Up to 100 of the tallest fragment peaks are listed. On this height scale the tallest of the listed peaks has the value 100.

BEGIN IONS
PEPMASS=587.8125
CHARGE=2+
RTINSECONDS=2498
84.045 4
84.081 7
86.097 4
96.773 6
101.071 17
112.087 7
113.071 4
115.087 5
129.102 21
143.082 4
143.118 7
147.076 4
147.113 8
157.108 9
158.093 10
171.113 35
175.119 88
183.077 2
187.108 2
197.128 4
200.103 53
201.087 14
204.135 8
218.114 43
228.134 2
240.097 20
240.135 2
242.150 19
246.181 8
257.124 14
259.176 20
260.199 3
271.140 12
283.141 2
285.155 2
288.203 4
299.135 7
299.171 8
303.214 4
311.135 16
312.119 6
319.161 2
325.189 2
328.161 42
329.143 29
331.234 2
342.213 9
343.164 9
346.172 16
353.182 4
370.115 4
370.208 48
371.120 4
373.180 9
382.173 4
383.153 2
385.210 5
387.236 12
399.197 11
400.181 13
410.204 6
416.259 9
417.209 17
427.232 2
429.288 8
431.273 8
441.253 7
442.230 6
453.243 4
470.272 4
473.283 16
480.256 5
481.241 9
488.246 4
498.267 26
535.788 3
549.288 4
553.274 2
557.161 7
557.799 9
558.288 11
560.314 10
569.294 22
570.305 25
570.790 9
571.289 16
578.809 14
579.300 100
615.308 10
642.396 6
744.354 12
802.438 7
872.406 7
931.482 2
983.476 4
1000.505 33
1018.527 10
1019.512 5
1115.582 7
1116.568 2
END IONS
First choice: RSELEEQKR
Confidence: 99%
Alternatives: -
Mods: none; Formula: C47H83N17O18; Bonds covered: 7 of 8; Precursor neutral mass: 1173.610 Da; Stretches of unproven order: L4-E5
Explained peaks: 175.119 y1, 303.214 y2, 431.273 y3, 560.314 y4, 802.438 y6, 931.482 y7, 1018.527 y8, 373.180 b3, 615.308 b5, 744.354 b6, 872.406 b7, 1000.505 b8, 157.108 y1-H2O, 158.093 y1-NH3, 983.476 b8-NH3, 578.809 prec-H2O²⁺, 579.300 prec-NH3²⁺, 84.045 immonium E-H2O, 84.081 immonium K-NH3, 86.097 immonium L/I, 101.071 immonium Q, 112.087 immonium R-NH3

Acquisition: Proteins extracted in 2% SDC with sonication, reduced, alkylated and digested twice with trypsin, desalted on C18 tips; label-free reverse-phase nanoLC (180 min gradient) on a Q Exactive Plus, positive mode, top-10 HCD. Experimental condition: organism: Synechococcus; treatment: cyanophage infection. The sample was digested using trypsin. The fragmentation method was HCD.